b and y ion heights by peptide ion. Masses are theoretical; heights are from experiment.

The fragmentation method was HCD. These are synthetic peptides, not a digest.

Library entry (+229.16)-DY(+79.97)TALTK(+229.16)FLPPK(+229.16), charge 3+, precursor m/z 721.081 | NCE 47
237.168	2	y2++
285.694	2	y3++
345.197	34	b1+
376.276	100	y1+
473.328	84	y2+
570.381	83	y3+
588.227	13	b2+
666.354	9	b7++
683.465	8	y4+
689.274	17	b3+
739.888	7	b8++
760.312	27	b4+
873.396	17	b5+
974.443	4	b6+

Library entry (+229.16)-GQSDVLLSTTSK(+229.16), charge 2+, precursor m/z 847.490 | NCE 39
287.192	19	b1+
376.276	24	y1+
415.250	19	b2+
463.308	22	y2+
502.282	8	b3+
564.355	17	y3+
617.309	100	b4+
665.403	13	y4+
716.378	38	b5+
752.435	25	y5+
829.462	36	b6+
865.519	16	y6+
942.546	17	b7+
978.603	10	y7+
1029.578	6	b8+
1077.672	7	y8+
1130.625	2	b9+
1192.699	2	y9+
1231.673	1	b10+
1279.731	2	y10+

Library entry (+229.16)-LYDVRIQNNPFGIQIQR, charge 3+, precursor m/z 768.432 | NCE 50
175.119	49	y1+
343.254	41	b1+
416.262	7	y3+
438.761	4	b5++
506.318	20	b2+
544.320	8	y4+
559.332	5	b7++
616.353	8	b8++
621.345	100	b3+
657.404	3	y5+
673.375	18	b9++
714.426	16	y6+
720.413	14	b4+
721.901	4	b10++
795.435	2	b11++
823.946	2	b12++
861.494	9	y7+
958.547	15	y8+
1072.590	3	y9+
1186.633	3	y10+
1231.700	1	b8+
1314.691	1	y11+
1345.743	1	b9+

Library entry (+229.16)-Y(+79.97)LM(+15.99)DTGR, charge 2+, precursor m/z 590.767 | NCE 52
175.119	71	y1+
232.140	43	y2+
333.188	100	y3+
448.215	10	y4+
473.200	63	b1+
586.284	21	b2+